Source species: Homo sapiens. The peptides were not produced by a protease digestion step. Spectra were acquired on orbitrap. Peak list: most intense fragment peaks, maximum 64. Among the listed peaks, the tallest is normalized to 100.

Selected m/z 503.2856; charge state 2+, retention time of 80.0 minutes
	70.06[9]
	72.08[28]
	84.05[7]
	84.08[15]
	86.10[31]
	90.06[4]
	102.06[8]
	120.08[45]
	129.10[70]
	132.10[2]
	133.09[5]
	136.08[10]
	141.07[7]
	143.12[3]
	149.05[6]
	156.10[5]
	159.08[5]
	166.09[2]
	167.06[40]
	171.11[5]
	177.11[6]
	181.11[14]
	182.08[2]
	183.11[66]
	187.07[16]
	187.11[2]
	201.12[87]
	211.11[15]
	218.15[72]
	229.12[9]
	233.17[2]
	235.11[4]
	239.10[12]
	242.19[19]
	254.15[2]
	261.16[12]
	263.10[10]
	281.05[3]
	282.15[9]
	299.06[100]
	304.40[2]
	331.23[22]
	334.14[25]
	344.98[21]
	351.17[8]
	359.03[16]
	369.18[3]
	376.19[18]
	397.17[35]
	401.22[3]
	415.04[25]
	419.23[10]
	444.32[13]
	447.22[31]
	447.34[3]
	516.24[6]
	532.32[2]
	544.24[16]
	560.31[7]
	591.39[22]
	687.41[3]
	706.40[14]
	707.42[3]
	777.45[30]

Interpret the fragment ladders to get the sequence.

The precursor at m/z 503.2856, charge 2+, has a neutral mass of 1004.557 Da.

The y ions, taken from the C-terminus, build up from water plus a proton (19.018):
y1 90.06: +71.04 = A
y2 218.15: +128.09 = K
y3 331.23: +113.08 = L/I
y4 444.32: +113.09 = L/I
y5 591.39: +147.07 = F
y6 706.40: +115.01 = D
y7 777.45: +71.05 = A
Step from the last y ion to MH+: 228.11 = possibly D + L/I, or E + V

Putting the steps together: [228.11 Da]ADFLLKA. This is not a full sequence. Leu and Ile weigh the same, so both are written L.

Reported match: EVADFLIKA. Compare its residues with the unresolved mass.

228.11 Da is EV, whose residues add up to 228.111.
The peptide's calculated mass is 1004.554 Da.

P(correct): 0.99
Interpreted peaks:
m/z 201.12: a2
m/z 218.15: y2
m/z 120.08: imm(F)
m/z 397.17: b4-H2O
m/z 86.10: imm(L/I)
m/z 447.22: internal ADFL
m/z 777.45: y7
m/z 72.08: imm(V)
m/z 334.14: internal ADF
m/z 591.39: y5
m/z 331.23: y3
m/z 242.19: internal IK
m/z 376.19: internal DFL
m/z 544.24: b5-H2O
m/z 187.07: internal AD
m/z 211.11: b2-H2O
m/z 84.08: imm(K-NH3)
m/z 706.40: y6
m/z 444.32: y4
m/z 261.16: internal FL
m/z 263.10: internal DF
m/z 282.15: b3-H2O
m/z 229.12: b2
m/z 102.06: a1
m/z 84.05: imm(E-H2O)
m/z 159.08: internal AD-CO
m/z 171.11: internal VA
m/z 90.06: y1
m/z 235.11: internal DF-CO
m/z 143.12: internal VA-CO
m/z 233.17: internal FL-CO